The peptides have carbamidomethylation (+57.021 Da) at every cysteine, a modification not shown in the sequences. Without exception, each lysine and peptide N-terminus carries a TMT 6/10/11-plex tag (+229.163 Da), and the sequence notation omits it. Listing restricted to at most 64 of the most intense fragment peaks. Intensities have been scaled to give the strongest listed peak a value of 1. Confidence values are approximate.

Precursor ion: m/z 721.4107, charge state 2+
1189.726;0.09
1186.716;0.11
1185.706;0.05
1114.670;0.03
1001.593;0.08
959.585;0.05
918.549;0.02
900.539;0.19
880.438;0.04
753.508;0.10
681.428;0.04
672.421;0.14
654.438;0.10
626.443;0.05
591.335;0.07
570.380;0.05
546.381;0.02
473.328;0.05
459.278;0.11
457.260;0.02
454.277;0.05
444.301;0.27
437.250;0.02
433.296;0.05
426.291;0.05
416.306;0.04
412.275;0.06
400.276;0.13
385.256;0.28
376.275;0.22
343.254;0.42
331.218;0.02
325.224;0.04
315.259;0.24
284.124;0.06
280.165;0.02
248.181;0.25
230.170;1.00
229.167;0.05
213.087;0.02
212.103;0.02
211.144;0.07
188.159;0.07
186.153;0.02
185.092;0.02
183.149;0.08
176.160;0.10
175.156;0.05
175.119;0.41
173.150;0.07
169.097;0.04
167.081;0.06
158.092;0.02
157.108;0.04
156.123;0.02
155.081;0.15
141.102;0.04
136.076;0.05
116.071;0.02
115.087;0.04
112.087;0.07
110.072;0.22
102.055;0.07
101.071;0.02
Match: unassigned

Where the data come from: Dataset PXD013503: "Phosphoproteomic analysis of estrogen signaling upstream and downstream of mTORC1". The sample analysed here came from Homo sapiens. Sample conditions: strain: MCF-7; material: cells; mixed conditions: estrogen; estrogen plus rapamycin. Measured on Q Exactive.